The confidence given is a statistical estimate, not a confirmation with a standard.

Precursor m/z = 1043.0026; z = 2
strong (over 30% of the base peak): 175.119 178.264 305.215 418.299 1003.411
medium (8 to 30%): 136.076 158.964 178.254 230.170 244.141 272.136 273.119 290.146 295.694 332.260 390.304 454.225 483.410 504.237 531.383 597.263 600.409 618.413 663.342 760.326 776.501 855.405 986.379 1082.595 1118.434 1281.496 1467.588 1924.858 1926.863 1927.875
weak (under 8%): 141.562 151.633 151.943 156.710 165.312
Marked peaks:
mz,ion
175.119,y1
290.146,y2
597.263,y5
760.326,y6
1003.411,y8
1118.434,y9
1281.496,y10
1467.588,y11
418.299,b1
531.383,b2
618.413,b3
272.136,y2-H2O
273.119,y2-NH3
986.379,y8-NH3
600.409,b3-H2O
390.304,a1
136.076,immonium Y
305.215,tag ion
Call: (+304.21)-LISWYDNEYGYSN(+0.98)R
Probability: 99%
PTMs: a TMTpro tag on the N-terminus and deamidation on N13
Molecular formula: C89[13C]7H134N20[15N]2O30
Monoisotopic mass: 2083.9812 Da
Mass error: +4.5 ppm
Explained intensity: 58%
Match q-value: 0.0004

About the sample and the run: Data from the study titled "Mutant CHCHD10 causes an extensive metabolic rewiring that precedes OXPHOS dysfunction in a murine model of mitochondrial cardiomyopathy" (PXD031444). Sample organism: Mus musculus. Recorded for this sample: material: heart. Enzymatic digestion was performed using trypsin. Which instrument and fragmentation? Orbitrap Fusion Lumos and HCD.